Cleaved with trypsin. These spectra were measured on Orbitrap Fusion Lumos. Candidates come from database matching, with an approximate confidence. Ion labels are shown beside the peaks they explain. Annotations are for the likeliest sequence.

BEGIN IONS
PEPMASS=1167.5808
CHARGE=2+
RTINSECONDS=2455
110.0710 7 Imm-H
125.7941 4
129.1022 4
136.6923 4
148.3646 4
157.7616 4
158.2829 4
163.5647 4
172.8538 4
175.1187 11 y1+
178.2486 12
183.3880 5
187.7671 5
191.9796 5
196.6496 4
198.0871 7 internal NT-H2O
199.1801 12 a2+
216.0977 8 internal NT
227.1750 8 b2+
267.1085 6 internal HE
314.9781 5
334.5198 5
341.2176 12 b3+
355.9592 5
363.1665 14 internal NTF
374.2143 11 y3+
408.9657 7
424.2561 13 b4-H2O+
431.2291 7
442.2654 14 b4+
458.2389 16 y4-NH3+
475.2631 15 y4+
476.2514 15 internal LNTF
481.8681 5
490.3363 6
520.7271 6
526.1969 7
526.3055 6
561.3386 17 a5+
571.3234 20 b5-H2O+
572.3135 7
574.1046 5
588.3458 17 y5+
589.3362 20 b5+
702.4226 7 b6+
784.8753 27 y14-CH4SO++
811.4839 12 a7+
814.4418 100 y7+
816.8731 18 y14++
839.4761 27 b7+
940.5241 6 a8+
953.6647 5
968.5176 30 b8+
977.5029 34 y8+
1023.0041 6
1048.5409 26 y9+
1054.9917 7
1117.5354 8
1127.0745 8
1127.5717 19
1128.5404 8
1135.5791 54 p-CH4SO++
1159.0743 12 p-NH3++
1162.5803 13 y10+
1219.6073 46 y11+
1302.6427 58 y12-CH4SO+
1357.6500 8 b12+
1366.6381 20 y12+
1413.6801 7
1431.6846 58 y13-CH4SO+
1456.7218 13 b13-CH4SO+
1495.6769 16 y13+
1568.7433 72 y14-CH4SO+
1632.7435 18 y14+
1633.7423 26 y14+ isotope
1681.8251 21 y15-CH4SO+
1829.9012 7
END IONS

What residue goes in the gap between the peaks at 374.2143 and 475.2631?
The separation is 101.0488, consistent with threonine (T) at residue mass 101.0477.

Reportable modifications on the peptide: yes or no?
Yes, it carries oxidation on M9.

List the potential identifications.
LLNTFIHEM(+15.99)GNAYPELTAQR (99%)